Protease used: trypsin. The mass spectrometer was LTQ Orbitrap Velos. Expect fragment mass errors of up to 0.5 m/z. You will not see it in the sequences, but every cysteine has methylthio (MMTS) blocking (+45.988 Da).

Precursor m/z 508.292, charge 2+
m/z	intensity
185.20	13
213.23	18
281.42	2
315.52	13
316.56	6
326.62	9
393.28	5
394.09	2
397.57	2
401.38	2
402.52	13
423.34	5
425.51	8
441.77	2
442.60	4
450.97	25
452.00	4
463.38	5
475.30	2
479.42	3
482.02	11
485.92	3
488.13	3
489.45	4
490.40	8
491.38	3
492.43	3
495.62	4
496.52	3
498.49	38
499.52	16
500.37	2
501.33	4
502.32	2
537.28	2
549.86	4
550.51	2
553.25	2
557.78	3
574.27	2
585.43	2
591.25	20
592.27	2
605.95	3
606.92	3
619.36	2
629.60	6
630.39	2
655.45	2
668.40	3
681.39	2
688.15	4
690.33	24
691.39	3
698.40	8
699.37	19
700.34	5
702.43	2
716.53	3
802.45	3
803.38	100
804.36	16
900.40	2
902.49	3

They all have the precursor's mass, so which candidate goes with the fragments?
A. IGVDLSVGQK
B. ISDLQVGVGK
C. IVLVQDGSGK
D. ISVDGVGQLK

C

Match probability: 99%
Ions assigned: 185.20 = a2 | 213.23 = b2 | 402.52 = y8^2 | 425.51 = b4 | 463.38 = y5 | 574.27 = y6-NH3 | 591.25 = y6 | 592.27 = y6+i | 668.40 = b6 | 690.33 = y7 | 691.39 = y7+i | 803.38 = y8 | 804.36 = y8+i | 902.49 = y9